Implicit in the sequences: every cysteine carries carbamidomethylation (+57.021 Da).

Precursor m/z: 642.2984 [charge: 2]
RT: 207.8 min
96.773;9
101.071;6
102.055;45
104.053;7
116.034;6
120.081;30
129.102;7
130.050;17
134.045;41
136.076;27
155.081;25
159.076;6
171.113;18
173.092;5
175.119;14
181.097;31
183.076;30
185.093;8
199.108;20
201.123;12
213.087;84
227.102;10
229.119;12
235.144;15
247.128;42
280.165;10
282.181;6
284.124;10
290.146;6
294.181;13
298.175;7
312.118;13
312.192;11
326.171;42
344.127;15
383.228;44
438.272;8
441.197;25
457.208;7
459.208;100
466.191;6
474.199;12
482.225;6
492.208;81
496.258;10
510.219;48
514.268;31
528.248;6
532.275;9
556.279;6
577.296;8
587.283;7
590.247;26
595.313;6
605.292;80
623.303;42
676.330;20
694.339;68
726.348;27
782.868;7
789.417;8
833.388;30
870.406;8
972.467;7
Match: (pyro)-QAEPTLAMPDLD
Assignment confidence: secure
Mods: cyclisation to pyroglutamate on the N-terminus | Monoisotopic mass: 1282.5751 Da | Error: +5.5 ppm | Share of listed intensity explained: 77% | Backbone bonds with an ion: 8 of 11 | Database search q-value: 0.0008 | Residues the ladder does not order: Q1-A2, P4-T5, P9-D10
Peak identities:
101.071	imm Q
102.055	imm E
104.053	imm M
116.034	y1-H2O
134.045	y1
155.081	a2
171.113	PT-CO internal
181.097	PT-H2O internal
183.076	b2
185.093	PD-CO internal
199.108	PT internal
213.087	PD internal
227.102	EP internal
229.119	y2-H2O
247.128	y2
284.124	a3
294.181	PTL-H2O internal
312.118	b3
312.192	PTL internal
326.171	PDL internal
344.127	MPD internal
383.228	PTLA internal
441.197	y4-H2O
457.208	MPDL internal
459.208	y4
482.225	a5
492.208	b5-H2O
510.219	b5
514.268	PTLAM internal
590.247	y5
605.292	b6-H2O
623.303	b6
676.330	b7-H2O
694.339	b7
972.467	y9

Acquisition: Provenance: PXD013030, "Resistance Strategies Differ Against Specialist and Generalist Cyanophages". Sample conditions: organism: Synechococcus; treatment: cyanophage infection. Digestion protease: trypsin. Instrument: Q Exactive (fragmentation by HCD).